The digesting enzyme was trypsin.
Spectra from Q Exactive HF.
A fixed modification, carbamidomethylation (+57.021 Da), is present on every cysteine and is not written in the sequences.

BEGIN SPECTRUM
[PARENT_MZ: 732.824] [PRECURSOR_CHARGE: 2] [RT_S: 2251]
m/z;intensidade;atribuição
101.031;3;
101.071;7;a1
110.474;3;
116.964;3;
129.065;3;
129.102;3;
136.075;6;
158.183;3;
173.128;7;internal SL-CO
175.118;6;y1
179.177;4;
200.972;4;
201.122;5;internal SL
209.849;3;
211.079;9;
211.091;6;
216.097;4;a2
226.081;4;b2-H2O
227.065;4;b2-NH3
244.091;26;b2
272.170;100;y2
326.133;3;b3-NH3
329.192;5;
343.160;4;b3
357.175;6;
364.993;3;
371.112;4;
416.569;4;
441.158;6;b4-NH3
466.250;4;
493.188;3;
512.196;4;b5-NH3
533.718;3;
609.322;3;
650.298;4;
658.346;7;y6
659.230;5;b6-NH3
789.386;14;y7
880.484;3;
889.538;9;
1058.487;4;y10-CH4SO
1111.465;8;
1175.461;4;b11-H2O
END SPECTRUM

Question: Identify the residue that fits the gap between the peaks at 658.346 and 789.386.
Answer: A residue mass of 131.040, that of methionine (M), matches the observed gap of 131.040.

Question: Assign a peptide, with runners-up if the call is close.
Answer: QDVDAM[Oxidation]MSLADPR
Match probability: 99%

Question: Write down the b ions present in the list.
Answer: b2 and b3.